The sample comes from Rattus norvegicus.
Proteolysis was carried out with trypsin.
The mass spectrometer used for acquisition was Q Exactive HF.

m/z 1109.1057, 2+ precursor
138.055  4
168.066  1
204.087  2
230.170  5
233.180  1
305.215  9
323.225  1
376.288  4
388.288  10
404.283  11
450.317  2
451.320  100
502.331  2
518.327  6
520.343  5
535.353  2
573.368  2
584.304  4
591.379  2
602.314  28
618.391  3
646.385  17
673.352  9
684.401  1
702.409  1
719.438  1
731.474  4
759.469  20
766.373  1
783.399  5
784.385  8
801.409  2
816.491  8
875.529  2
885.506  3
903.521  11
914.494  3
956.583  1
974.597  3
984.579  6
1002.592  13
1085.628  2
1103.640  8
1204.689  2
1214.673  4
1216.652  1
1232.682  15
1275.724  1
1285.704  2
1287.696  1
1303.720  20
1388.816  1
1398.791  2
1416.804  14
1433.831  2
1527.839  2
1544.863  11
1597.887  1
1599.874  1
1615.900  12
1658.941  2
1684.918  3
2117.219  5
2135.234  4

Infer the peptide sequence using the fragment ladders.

Precursor m/z = 1109.1057, charge = 2+, neutral mass = 2216.197 Da.

The y series goes from the C-terminus, and its starting value is water plus a proton (19.018):
y1 451.320: +432.302 = K(+304.21)
y2 602.314: +150.994 = C(+47.98)
y3 673.352: +71.038 = A
y4 801.409: +128.057 = Q
y5 914.494: +113.085 = L/I
MH+ - last y ion: 1302.71 = unidentified residues

b series, N-terminal residue first, counted from a proton (1.007):
b1 404.283: +403.276 = V with the terminal +304.21
b2 518.327: +114.044 = N
b3 646.385: +128.058 = Q
b4 759.469: +113.084 = L/I
b5 816.491: +57.022 = G
b6 903.521: +87.030 = S
b7 1002.592: +99.071 = V
b8 1103.640: +101.048 = T
b9 1232.682: +129.042 = E
b10 1303.720: +71.038 = A
b11 1416.804: +113.084 = L/I
b12 1544.863: +128.059 = Q
b13 1615.900: +71.037 = A
MH+ minus water minus the last b ion: 583.29 = unidentified residues

The matching peptide is (+304.21)-VNQIGSVTEAIQAC(+47.98)K(+304.21); 2216.197 Da is its calculated mass. Note that the steps do not separate L from I.

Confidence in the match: good
Explained peaks: whole tag = 305.215, a1 = 376.288, b1 = 404.283, y1 = 451.320, b2 = 518.327, y2-H2O = 584.304, y2 = 602.314, a3 = 618.391, b3 = 646.385, y3 = 673.352, a4 = 731.474, b4 = 759.469, y4-H2O = 783.399, y4-NH3 = 784.385, y4 = 801.409, b5 = 816.491, a6 = 875.529, b6-H2O = 885.506, b6 = 903.521, y5 = 914.494, a7 = 974.597, b7-H2O = 984.579, b7 = 1002.592, b8-H2O = 1085.628, b8 = 1103.640, a9 = 1204.689, b9-H2O = 1214.673, b9 = 1232.682, a10 = 1275.724, b10-H2O = 1285.704, b10 = 1303.720, a11 = 1388.816, b11-H2O = 1398.791, b11 = 1416.804, b12-NH3 = 1527.839, b12 = 1544.863, b13-H2O = 1597.887, b13 = 1615.900